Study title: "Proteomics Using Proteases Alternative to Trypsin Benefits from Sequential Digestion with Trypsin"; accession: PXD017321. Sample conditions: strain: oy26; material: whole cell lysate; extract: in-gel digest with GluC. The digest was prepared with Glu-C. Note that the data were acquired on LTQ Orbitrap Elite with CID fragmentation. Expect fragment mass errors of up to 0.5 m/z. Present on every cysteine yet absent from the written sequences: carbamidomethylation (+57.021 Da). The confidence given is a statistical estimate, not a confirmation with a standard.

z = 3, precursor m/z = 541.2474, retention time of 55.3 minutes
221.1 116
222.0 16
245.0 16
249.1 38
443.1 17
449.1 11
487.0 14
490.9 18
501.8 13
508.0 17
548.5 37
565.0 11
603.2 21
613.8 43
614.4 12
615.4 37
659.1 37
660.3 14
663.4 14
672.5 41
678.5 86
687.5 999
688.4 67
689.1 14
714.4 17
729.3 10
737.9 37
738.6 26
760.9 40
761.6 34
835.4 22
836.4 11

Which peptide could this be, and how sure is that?
TFGSTGRGVVHEDME
Conf.: 0.99

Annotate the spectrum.
687.5 -> y13++ | 221.1 -> a2 | 678.5 -> y13-H2O++ | 672.5 -> b13++ | 760.9 -> y14++ | 249.1 -> b2 | 737.9 -> b14++ | 659.1 -> y12++

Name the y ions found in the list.
y12, y13 and y14.